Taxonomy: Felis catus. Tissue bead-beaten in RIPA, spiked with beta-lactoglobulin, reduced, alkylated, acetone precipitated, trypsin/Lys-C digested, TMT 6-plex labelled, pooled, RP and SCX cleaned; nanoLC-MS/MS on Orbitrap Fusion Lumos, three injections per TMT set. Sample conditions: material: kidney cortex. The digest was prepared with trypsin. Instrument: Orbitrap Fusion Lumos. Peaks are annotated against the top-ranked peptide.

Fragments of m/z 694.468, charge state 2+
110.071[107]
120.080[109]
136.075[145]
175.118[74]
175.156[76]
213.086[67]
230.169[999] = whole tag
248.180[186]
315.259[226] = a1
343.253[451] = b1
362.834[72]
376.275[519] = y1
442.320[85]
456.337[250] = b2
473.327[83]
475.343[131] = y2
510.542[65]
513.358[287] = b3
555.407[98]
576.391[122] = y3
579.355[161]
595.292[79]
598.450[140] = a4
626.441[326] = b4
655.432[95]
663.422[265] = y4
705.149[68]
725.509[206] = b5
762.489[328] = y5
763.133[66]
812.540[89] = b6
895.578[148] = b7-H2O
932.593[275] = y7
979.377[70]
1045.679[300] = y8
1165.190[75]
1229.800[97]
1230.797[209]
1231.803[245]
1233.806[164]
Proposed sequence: [TMT6plex]-LLGIVSTVK[TMT6plex]
Conf.: almost certain
Also possible: none
Molecular formula: C59[13C]8H120N12[15N]2O16 | Share of listed intensity explained: 67% | Protein match: Beta-hexosaminidase subunit beta (HEXB, P49614) | Residues: 365-373 | Order not fixed by the main ion series: none